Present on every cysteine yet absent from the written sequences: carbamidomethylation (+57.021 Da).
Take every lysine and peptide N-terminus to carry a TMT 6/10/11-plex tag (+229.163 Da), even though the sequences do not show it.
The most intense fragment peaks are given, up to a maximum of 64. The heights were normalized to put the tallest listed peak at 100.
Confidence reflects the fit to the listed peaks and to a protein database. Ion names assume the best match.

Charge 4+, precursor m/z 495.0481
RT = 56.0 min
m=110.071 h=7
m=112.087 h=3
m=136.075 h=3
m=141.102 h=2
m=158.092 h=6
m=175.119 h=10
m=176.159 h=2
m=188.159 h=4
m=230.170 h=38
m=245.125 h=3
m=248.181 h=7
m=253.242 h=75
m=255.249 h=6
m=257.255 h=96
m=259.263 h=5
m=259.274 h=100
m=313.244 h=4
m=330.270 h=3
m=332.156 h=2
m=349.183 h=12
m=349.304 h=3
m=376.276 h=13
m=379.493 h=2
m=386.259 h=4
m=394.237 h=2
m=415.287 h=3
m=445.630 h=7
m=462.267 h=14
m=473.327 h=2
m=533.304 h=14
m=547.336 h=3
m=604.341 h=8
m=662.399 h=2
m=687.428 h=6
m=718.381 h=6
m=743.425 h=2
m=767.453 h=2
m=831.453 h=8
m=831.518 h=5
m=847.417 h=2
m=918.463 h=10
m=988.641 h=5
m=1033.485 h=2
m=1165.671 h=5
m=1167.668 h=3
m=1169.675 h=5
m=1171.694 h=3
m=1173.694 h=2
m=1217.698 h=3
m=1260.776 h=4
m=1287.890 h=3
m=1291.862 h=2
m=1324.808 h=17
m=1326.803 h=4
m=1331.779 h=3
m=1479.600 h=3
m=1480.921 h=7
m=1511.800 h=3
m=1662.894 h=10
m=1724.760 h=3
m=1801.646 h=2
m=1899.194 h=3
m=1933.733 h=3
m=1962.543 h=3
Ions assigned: y1 +R 175.12, y3 +SS 349.18, y4 +L 462.27, y5 +A 533.30, y6 +A 604.34, y7 +N 718.38, y9 +AE 918.46, y10 +D 1033.49, y1-NH3 158.09, y2-NH3 245.13, y3-NH3 332.16, imm. R-NH3 112.09, whole tag 230.17
Best match: KKDAENAALSSR
How sure: 0.99
Close rivals: none
PTMs: only the fixed ones | Formula: C76[13C]12H152N21[15N]3O26 | Precursor error: +0.5 ppm | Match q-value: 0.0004

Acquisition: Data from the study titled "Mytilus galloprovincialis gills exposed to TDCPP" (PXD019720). In terms of species, the sample is from Mytilus galloprovincialis. The protease here was trypsin. Which instrument? LTQ Orbitrap Elite.